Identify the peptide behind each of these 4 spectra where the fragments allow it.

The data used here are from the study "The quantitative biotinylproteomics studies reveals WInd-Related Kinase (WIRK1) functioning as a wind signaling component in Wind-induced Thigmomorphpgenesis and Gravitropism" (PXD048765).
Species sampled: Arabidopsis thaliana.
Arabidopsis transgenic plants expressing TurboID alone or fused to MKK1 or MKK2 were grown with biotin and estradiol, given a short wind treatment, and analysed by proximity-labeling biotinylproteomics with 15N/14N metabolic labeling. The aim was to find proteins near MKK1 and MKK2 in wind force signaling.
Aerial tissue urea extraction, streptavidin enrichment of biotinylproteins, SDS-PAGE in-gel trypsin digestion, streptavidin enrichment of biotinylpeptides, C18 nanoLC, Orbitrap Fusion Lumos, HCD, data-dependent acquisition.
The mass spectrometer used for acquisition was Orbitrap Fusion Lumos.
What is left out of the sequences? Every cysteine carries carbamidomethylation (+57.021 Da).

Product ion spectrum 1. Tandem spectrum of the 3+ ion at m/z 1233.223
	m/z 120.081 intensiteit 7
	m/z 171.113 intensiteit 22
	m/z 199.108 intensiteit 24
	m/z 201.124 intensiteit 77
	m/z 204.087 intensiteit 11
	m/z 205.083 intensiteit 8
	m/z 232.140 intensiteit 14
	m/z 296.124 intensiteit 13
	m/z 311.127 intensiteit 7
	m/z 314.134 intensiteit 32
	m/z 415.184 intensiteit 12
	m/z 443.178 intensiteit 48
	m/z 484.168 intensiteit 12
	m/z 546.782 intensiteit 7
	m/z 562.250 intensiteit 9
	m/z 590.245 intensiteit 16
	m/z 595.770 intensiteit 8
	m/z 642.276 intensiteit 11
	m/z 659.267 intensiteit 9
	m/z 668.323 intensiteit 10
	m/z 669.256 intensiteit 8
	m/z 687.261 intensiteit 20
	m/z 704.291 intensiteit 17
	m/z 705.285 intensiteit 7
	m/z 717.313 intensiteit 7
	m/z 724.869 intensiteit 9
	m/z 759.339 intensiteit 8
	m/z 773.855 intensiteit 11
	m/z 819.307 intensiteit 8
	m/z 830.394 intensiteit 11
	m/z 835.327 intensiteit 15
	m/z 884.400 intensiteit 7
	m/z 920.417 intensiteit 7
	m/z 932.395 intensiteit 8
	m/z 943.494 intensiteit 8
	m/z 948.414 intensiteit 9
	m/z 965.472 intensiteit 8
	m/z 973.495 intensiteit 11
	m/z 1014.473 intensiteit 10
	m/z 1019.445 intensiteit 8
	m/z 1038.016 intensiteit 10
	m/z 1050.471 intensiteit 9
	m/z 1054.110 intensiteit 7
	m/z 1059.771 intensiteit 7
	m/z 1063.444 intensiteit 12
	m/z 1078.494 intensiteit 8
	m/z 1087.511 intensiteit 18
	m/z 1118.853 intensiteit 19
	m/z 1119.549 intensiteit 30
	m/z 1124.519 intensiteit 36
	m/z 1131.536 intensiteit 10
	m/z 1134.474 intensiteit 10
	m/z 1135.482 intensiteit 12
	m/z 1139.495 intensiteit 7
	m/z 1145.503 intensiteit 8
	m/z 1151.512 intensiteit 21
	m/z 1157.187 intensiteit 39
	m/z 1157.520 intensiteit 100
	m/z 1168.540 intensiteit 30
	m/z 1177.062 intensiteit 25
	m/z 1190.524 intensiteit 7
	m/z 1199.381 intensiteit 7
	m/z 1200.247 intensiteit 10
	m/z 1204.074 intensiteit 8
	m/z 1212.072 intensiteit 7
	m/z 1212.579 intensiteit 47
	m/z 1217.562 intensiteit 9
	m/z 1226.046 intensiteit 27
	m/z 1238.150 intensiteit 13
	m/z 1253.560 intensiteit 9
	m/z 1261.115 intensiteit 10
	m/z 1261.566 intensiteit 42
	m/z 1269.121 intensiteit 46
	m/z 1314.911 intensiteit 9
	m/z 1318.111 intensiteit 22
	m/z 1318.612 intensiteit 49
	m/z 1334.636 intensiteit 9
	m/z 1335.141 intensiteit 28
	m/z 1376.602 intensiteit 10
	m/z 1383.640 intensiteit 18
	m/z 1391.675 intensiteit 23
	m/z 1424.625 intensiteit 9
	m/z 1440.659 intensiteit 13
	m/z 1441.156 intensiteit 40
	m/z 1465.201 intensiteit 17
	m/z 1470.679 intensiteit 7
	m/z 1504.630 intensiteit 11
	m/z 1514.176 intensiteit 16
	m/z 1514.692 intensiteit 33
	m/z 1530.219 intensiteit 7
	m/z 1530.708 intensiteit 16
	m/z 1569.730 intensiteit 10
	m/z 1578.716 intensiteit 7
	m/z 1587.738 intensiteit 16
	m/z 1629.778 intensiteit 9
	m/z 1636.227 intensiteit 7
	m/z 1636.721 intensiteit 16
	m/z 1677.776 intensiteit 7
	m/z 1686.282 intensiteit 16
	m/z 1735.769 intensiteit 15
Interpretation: DIPTDEFNMLADYEQQQLLNEYSNALSRS[Phospho]GR
How sure: tentative
Lower-ranked matches: DIPTDEFNMLADYEQQQLLNEYSNALS[Phospho]RSGR (doubtful); DIPTDEFNMLADYEQQQLLNEYS[Phospho]NALSRSGR (doubtful)
What each peak is (best match): 120.081 imm(F), 171.113 PT-CO internal, 199.108 PT internal, 201.124 a2, 232.140 y2, 296.124 PTD-H2O internal, 314.134 PTD internal, 443.178 PTDE internal, 546.782 y10-H3PO4²⁺, 590.245 PTDEF internal, 595.770 y10²⁺, 642.276 y5, 668.323 y12-H3PO4²⁺, 704.291 PTDEFN internal, 705.285 PTDEFN internal+i, 717.313 y12²⁺, 724.869 y13-H3PO4²⁺, 773.855 y13²⁺, 830.394 y14²⁺, 932.395 b8, 973.495 y17-H3PO4²⁺, 1038.016 y18-H3PO4²⁺, 1063.444 b9, 1078.494 y18-NH3²⁺, 1119.549 y19-H3PO4²⁺, 1157.187 y29³⁺, 1157.520 y29³⁺+i, 1168.540 y19²⁺, 1177.062 y20-H3PO4²⁺, 1190.524 y10, 1212.579 y21-H3PO4²⁺, 1226.046 y20²⁺, 1261.566 y21²⁺, 1269.121 y22-H3PO4²⁺, 1318.111 y22²⁺, 1318.612 y22²⁺+i, 1334.636 y23-H3PO4²⁺, 1383.640 y23²⁺, 1391.675 y24-H3PO4²⁺, 1440.659 y24²⁺, 1441.156 y24²⁺+i, 1465.201 y25-H3PO4²⁺, 1514.176 y25²⁺, 1514.692 y25²⁺+i, 1569.730 y26-H2O²⁺, 1578.716 y26²⁺, 1636.227 y27²⁺, 1636.721 y27²⁺+i, 1686.282 y29-H3PO4²⁺

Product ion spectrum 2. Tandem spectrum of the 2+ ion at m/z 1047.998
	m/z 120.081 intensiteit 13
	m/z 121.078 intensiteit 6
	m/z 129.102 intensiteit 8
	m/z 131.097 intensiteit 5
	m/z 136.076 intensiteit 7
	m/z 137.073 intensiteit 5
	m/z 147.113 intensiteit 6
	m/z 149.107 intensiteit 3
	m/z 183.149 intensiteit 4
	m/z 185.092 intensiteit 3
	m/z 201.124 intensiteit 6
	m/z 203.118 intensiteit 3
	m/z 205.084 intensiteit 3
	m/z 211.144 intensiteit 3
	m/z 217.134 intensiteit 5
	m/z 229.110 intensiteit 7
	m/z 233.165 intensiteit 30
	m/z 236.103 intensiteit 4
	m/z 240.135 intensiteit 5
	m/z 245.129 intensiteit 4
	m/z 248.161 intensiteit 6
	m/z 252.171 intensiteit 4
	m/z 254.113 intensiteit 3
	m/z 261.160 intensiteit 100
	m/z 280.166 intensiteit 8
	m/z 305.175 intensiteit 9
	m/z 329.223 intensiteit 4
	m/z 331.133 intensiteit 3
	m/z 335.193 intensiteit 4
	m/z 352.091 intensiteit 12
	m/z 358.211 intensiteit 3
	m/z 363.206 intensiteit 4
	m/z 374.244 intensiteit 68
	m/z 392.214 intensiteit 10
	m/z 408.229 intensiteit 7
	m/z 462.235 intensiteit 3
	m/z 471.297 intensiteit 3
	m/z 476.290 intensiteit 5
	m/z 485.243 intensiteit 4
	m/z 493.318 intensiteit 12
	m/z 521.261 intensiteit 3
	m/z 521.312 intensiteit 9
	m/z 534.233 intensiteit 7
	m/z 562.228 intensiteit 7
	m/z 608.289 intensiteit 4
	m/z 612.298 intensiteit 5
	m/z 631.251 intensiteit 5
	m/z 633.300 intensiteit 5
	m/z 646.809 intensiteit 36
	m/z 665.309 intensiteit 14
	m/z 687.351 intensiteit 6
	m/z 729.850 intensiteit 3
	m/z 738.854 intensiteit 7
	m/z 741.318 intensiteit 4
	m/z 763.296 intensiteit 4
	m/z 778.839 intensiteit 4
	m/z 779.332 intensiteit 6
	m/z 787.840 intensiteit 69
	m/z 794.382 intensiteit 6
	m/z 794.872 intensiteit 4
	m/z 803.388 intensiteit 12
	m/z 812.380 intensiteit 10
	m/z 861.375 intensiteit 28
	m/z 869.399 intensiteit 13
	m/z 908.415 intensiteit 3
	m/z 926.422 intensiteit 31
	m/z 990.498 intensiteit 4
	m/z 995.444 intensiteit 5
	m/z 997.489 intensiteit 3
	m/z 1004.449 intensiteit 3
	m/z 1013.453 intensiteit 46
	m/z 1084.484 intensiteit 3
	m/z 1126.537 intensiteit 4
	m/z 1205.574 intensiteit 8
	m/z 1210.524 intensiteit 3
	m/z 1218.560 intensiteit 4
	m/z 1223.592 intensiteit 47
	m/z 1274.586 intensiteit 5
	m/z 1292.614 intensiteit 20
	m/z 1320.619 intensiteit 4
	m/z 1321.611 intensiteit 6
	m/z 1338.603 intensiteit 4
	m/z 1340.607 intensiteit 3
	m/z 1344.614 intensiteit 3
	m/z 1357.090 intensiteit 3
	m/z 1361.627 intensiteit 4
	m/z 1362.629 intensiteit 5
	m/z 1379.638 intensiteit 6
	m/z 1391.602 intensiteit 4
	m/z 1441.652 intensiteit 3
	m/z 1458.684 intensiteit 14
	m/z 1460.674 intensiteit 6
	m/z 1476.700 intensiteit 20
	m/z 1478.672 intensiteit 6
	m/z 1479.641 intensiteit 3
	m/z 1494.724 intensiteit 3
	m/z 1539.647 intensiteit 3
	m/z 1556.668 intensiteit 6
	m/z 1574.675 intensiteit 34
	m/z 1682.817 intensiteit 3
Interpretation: LFLFPSS[Phospho]PISGGFGSEGSTK
How sure: fairly confident
Mods: phosphorylation on S7; Elemental formula: C93H140N21O32P; Monoisotopic mass: 2093.9711 Da
What each peak is: 120.081 imm(F), 129.102 y1-H2O, 147.113 y1, 183.149 PI-CO internal, 185.092 PS internal, 201.124 IS internal, 211.144 PI internal, 217.134 FP-CO internal, 233.165 a2, 245.129 FP internal, 248.161 y2, 261.160 b2, 335.193 y3, 352.091 PSS[Phospho] internal, 358.211 LFP internal, 374.244 b3, 392.214 y4, 408.229 FLF internal, 493.318 a4, 521.261 y5, 521.312 b4, 562.228 PSS[Phospho]PI internal, 608.289 y6, 612.298 y13²⁺, 646.809 y14-H3PO4²⁺, 665.309 y7, 738.854 y16-H3PO4²⁺, 778.839 y16-H2O²⁺, 779.332 y16-NH3²⁺, 787.840 y16²⁺, 812.380 y8, 861.375 y17²⁺, 869.399 y9, 908.415 y10-H2O, 926.422 y10, 995.444 y11-H2O, 1013.453 y11, 1126.537 y12, 1205.574 y13-H2O, 1223.592 y13, 1292.614 y14-H3PO4, 1379.638 y15-H3PO4

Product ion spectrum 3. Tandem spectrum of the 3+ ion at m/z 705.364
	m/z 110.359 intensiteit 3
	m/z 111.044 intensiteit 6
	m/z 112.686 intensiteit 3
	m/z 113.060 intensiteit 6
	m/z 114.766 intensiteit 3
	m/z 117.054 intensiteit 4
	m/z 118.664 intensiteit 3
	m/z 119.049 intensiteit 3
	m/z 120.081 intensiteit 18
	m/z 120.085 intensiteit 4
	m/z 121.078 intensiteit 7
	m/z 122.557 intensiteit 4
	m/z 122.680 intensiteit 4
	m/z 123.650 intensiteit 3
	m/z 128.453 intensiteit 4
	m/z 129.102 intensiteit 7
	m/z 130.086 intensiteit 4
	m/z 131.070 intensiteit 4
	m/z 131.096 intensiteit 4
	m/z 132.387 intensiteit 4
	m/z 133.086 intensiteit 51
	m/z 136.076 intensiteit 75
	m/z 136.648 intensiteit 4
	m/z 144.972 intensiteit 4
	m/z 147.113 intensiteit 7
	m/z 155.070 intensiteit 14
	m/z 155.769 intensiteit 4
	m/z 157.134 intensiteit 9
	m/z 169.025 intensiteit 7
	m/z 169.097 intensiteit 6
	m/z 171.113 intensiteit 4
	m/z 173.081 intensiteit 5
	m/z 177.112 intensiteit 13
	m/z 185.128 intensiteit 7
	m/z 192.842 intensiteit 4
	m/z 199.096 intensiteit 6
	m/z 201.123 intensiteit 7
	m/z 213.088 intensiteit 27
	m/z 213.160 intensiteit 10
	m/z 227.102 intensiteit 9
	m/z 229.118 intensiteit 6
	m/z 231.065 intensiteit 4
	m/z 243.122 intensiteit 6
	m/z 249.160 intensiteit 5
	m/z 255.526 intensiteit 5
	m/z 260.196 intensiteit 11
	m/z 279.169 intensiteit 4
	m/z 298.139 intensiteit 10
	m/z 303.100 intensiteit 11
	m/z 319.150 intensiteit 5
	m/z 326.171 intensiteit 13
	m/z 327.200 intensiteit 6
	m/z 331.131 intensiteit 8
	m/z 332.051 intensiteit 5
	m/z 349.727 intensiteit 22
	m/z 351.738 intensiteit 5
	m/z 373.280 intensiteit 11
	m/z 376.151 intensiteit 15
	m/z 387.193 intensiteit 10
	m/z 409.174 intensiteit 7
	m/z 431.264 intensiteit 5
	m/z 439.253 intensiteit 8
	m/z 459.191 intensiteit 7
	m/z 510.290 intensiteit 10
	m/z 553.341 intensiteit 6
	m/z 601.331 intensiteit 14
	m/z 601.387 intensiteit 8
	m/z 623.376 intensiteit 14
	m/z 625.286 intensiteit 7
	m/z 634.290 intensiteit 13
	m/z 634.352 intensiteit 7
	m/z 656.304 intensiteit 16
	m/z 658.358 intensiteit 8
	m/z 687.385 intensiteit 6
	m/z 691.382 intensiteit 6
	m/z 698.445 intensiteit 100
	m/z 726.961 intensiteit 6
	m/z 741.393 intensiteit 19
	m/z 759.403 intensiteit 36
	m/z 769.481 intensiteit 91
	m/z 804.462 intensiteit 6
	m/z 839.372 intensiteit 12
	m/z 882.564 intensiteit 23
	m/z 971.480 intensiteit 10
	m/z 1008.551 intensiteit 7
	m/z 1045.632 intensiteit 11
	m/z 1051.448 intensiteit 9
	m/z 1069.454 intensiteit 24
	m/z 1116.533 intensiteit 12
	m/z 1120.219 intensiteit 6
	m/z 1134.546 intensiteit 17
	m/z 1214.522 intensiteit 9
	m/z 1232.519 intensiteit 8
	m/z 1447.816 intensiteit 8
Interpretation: LAFS[Phospho]TVGTPDYIAPEVLLK
How sure: tentative
Lower-ranked matches: LAFST[Phospho]VGTPDYIAPEVLLK (doubtful); LAFSTVGT[Phospho]PDYIAPEVLLK (doubtful)
What each peak is (best match): 120.081 imm(F), 129.102 y1-H2O, 130.086 y1-NH3, 136.076 imm(Y), 147.113 y1, 157.134 a2, 169.097 AP internal, 185.128 b2, 201.123 TV internal, 213.088 PD internal, 213.160 VL internal, 227.102 PE internal, 229.118 EV internal, 260.196 y2, 298.139 APE internal, 326.171 PEV internal, 349.727 y6²⁺, 373.280 y3, 376.151 PDY internal, 439.253 PEVL internal, 601.331 b6-H3PO4, 601.387 y5, 658.358 b7-H3PO4, 698.445 y6, 759.403 b8-H3PO4, 769.481 y7, 839.372 b8-H2O, 882.564 y8, 971.480 b10-H3PO4, 1045.632 y9, 1051.448 b10-H2O, 1069.454 b10, 1134.546 b11-H3PO4, 1214.522 b11-H2O, 1232.519 b11

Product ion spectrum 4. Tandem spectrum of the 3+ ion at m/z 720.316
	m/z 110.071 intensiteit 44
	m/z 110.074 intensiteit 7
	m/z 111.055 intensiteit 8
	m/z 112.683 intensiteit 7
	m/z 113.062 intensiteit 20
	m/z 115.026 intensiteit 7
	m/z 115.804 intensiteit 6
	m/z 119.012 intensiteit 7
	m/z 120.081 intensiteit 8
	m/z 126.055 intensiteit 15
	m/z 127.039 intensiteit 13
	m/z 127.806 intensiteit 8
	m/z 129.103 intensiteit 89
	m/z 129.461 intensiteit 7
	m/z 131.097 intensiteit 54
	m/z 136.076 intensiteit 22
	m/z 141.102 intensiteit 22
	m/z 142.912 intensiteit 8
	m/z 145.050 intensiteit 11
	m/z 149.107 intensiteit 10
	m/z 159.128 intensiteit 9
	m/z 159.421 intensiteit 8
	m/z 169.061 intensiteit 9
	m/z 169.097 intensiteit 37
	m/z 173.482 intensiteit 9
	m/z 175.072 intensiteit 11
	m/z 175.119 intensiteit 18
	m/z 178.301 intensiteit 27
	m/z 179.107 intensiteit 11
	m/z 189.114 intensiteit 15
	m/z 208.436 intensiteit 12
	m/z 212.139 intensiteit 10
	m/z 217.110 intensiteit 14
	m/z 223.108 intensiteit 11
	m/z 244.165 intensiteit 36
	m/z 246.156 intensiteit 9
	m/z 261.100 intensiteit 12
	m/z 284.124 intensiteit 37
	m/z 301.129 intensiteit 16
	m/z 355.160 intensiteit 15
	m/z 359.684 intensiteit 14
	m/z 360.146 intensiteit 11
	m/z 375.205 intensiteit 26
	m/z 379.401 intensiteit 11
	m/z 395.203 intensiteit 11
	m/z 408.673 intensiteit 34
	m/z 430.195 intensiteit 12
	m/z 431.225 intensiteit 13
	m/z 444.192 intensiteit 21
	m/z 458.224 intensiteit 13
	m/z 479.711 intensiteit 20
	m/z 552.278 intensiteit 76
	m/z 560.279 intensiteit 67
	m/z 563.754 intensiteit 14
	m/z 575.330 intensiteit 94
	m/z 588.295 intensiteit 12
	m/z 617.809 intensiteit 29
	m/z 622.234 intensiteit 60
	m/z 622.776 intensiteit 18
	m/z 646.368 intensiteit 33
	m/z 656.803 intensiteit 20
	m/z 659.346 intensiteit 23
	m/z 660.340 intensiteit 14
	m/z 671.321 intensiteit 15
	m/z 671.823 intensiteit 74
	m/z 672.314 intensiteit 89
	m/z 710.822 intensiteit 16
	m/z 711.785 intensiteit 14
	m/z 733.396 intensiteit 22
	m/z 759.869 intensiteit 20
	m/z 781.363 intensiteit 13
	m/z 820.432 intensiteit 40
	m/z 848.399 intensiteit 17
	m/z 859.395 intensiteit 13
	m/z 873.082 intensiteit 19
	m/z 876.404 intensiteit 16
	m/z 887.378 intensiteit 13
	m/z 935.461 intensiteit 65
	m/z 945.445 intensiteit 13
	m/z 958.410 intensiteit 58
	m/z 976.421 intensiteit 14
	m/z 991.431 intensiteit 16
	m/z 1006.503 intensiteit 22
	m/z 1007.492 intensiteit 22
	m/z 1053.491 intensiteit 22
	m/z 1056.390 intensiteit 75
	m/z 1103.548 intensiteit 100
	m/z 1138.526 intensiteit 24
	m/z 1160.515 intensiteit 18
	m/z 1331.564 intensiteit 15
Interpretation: S[Phospho]ARSAS[Phospho]PPAAPADSSAPPHPK
How sure: tentative
Lower-ranked matches: SARS[Phospho]AS[Phospho]PPAAPADSSAPPHPK (doubtful); S[Phospho]ARS[Phospho]ASPPAAPADSSAPPHPK (doubtful)
What each peak is (best match): 110.071 imm(H), 129.103 y1-H2O, 141.102 PA-CO internal, 169.097 PA internal, 175.072 SS internal, 244.165 y2, 284.124 PAD internal, 355.160 APAD internal, 360.146 b7-H3PO4²⁺, 408.673 b8-H3PO4²⁺, 444.192 b9-H3PO4²⁺, 479.711 b10-H3PO4²⁺, 552.278 y11²⁺, 563.754 b12-H3PO4²⁺, 575.330 y5, 622.234 b6-H3PO4, 646.368 y6, 733.396 y7, 820.432 y8, 887.378 b9-H3PO4, 935.461 y9, 1006.503 y10, 1007.492 y10+i, 1056.390 b10, 1103.548 y11